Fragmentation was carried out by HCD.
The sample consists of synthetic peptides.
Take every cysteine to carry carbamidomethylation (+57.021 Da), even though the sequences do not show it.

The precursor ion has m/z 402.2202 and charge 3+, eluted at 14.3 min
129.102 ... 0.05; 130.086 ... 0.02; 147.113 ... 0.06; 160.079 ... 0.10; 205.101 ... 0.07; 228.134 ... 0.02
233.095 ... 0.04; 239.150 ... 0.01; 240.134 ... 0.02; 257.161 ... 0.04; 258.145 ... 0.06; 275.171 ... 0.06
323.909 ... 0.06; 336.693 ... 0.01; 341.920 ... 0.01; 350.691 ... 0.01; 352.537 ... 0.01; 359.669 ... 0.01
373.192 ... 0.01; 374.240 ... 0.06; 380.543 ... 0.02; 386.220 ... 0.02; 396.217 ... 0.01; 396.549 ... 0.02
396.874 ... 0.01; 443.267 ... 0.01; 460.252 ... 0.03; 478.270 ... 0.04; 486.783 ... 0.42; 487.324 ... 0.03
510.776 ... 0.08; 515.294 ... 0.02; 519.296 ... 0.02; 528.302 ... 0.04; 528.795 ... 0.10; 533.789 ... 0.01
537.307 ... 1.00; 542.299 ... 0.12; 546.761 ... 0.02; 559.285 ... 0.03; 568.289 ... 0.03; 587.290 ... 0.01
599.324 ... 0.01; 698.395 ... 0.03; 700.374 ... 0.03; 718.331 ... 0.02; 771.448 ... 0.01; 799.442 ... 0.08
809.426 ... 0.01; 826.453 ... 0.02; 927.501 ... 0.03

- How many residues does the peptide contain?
  Its length is 10 residues.

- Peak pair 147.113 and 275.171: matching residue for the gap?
  Observed 128.058, residue mass 128.059, matched to glutamine (Q).

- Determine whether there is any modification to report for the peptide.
  Nope.

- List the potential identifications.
  MTSRNQLVQK
Confidence: 99%

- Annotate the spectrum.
  537.307: y9++, 486.783: y8++, 528.795: y9-NH3++, 205.101: a2, 258.145: y2-NH3, 147.113: y1, 374.240: y3, 275.171: y2, 129.102: y1-H2O, 233.095: b2, 478.270: y8-NH3++, 257.161: y2-H2O, 528.302: y9-H2O++, 487.324: y4, 130.086: y1-NH3, 396.549: precursor-NH3+++, 228.134: int(VQ), 718.331: b6, 443.267: y7++, 396.217: precursor-H2O+++, 359.669: b6++

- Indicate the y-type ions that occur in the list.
  y1, y2, y3, y4, y7, y8 and y9.

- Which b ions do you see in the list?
  b2 and b6.

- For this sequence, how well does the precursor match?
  -0.5 ppm, based on a calculated m/z of 402.2204.

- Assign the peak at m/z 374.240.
  At m/z 374.240 the ion is y3, which denotes the last 3 residues (VQK), charge 1+.